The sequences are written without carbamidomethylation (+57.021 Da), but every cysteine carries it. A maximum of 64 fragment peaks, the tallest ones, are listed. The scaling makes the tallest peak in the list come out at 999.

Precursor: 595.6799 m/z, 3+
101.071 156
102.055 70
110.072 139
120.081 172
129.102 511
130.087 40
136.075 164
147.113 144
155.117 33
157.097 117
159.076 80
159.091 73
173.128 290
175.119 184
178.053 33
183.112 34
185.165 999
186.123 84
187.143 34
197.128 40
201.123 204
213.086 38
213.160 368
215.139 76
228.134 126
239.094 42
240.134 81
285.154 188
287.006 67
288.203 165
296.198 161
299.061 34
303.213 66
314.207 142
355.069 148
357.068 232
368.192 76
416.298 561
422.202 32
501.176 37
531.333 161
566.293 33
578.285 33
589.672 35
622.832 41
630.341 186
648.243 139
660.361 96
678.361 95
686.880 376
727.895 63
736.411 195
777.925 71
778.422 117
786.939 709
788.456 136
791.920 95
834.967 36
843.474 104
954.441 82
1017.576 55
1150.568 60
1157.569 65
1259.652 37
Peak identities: 147.113 is y1 +K, 303.213 is y2 +R, 416.298 is y3 +L, 531.333 is y4 +N(+0.98), 660.361 is y5 +E, 788.456 is y6 +K, 1017.576 is y8 +TQ, 1259.652 is y10 +NQ, 630.341 is y10^2, 686.880 is y11^2 +I, 736.411 is y12^2 +V, 786.939 is y13^2 +T, 843.474 is y14^2 +L, 213.160 is b2 +VL, 314.207 is b3 +T, 129.102 is y1-18, 130.087 is y1-17, 678.361 is y11-17^2, 727.895 is y12-17^2, 777.925 is y13-18^2, 778.422 is y13-17^2, 834.967 is y14-17^2, 296.198 is b3-18, 185.165 is a2, 589.672 is parent-18^3, 173.128 is internal TV-28, 183.112 is internal TV-18, 187.143 is internal LT-28, 197.128 is internal LT-18, 201.123 is internal TV, 215.139 is internal LT, 228.134 is internal IN, 101.071 is immonium Q, 102.055 is immonium E
Hits:
1. VLTVINQTQKEN(+0.98)LRK: 99%
Modified residues: deamidation on N12; Bonds covered: 12 of 14; Order not fixed by the main ion series: N6-Q7, T8-Q9

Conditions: Species: Homo sapiens. Sample details: strain: primary erythroid progenitor (CFU-E) cells; material: whole cell lysate; clinical group: healthy donor; treatment: unstimulated, growth factor deprived; method: label-free LC-MS/MS, Q Exactive. The protease here was trypsin. Ion dissociation was performed by HCD.